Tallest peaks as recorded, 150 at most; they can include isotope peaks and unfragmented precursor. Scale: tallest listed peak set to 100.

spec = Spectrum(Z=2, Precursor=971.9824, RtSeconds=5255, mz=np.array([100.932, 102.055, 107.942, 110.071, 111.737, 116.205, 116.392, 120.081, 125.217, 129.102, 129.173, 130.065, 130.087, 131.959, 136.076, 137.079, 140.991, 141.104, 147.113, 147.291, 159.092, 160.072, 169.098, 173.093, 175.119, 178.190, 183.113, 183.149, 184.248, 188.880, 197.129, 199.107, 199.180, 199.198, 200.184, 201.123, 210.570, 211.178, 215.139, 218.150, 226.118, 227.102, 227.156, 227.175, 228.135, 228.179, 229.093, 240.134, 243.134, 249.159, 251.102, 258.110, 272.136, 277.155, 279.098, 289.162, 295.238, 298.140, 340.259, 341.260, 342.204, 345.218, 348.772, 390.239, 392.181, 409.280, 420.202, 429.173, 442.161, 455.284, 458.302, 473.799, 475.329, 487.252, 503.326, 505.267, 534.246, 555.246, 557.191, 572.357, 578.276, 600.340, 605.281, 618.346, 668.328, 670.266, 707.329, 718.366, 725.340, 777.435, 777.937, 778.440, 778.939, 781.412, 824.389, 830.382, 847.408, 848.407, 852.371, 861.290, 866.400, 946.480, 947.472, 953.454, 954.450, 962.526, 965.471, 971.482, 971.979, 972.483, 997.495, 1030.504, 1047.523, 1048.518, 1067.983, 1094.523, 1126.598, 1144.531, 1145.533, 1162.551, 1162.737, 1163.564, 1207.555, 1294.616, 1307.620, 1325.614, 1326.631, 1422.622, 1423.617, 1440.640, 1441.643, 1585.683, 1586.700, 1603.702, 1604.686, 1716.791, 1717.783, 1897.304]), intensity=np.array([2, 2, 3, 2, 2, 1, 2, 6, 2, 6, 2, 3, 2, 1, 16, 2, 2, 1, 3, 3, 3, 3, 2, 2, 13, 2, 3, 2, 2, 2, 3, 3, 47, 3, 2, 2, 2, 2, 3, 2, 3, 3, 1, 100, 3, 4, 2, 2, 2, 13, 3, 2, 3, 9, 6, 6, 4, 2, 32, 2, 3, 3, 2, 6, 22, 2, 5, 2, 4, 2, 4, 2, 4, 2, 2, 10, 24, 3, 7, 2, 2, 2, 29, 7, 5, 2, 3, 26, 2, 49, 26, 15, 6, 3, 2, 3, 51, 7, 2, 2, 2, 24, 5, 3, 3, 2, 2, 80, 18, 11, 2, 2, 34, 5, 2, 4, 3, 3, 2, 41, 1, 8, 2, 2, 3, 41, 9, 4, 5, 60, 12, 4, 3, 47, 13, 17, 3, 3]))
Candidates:
#1 LLLYDYDTVELANMNR (almost certain, 99%)
Mods: none
Formula: C86H135N21O28S
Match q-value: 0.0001
Marked peaks: [(102.055, "E immonium"), (136.076, "Y immonium"), (137.079, "Y immonium M+1"), (175.119, "y1"), (183.113, "int. TV-18"), (199.180, "a2"), (200.184, "a2 M+1"), (201.123, "int. TV"), (215.139, "int. EL-28"), (227.175, "b2"), (228.179, "b2 M+1"), (243.134, "int. EL"), (249.159, "int. LY-28"), (251.102, "int. YD-28"), (272.136, "y2-17"), (277.155, "int. LY"), (279.098, "int. YD"), (289.162, "y2"), (340.259, "b3"), (341.260, "b3 M+1"), (342.204, "int. VEL"), (390.239, "int. LLY"), (392.181, "int. LYD"), (420.202, "y3"), (442.161, "int. YDY"), (475.329, "a4"), (503.326, "b4"), (505.267, "int. LLYD"), (534.246, "y4"), (555.246, "int. LYDY"), (557.191, "int. YDYD"), (600.340, "b5-18"), (605.281, "y5"), (618.346, "b5"), (718.366, "y6"), (781.412, "b6"), (830.382, "y7-17"), (847.408, "y7"), (848.407, "y7 M+1"), (946.480, "y8"), (971.979, "precursor(2+)"), (972.483, "precursor(2+) M+1"), (997.495, "b8"), (1030.504, "y9-17"), (1047.523, "y9"), (1048.518, "y9 M+1"), (1144.531, "y10-18"), (1145.533, "y10-18 M+1"), (1162.551, "y10"), (1163.564, "y10 M+1"), (1325.614, "y11"), (1422.622, "y12-18"), (1423.617, "y12-17"), (1440.640, "y12"), (1441.643, "y12 M+1"), (1585.683, "y13-18"), (1603.702, "y13"), (1716.791, "y14"), (1717.783, "y14 M+1")]

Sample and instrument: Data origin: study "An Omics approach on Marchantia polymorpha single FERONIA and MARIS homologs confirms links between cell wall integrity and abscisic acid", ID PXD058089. The sample was taken from Marchantia polymorpha. The sample: run type: fraction series; material: thallus with rhizoids; pooled conditions: Tak-1, Tak-2, Mpfer-1, Mpmri-1; extract: strong cation exchange fractionation; fraction: SCX fraction 7. enzyme=trypsin. Which instrument and fragmentation? Q Exactive Plus and HCD.